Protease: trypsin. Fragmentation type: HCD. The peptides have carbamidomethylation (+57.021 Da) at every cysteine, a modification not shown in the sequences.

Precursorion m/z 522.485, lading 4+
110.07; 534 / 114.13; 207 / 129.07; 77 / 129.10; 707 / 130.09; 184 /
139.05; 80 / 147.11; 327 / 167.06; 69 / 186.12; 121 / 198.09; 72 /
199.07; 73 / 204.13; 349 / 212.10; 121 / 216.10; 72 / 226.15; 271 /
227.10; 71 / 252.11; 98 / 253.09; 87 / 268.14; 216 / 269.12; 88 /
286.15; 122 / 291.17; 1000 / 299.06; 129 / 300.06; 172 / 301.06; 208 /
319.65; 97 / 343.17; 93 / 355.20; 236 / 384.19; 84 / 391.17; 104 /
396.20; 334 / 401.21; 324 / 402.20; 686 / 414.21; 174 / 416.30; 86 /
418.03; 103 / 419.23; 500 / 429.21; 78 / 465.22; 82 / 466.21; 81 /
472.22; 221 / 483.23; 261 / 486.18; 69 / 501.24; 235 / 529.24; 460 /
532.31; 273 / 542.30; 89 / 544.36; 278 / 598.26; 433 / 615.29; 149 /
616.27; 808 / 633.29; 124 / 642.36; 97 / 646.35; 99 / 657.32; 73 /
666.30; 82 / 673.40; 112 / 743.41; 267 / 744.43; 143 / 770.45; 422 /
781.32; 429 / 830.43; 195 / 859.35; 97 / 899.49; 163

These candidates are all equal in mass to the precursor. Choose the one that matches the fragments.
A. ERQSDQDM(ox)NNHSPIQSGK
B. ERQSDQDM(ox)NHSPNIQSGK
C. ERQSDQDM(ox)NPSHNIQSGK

B, i.e. ERQSDQDM(ox)NHSPNIQSGK.

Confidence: secure, 99%
Interpreted peaks:
mz,ion
110.07,immonium H
129.10,y1-H2O
130.09,y1-NH3
147.11,y1
186.12,y2-H2O
198.09,int QS-H2O
204.13,y2
212.10,int PN
216.10,int QS
252.11,int NH
268.14,b2-H2O
269.12,b2-NH3
286.15,b2
291.17,y3
396.20,b3-H2O
401.21,y4-H2O
402.20,y4-NH3
414.21,b3
419.23,y4
483.23,b4-H2O
486.18,int M(ox)NHS
501.24,b4
532.31,y5
598.26,b5-H2O
616.27,b5
646.35,y6
743.41,y7
830.43,y8
859.35,b7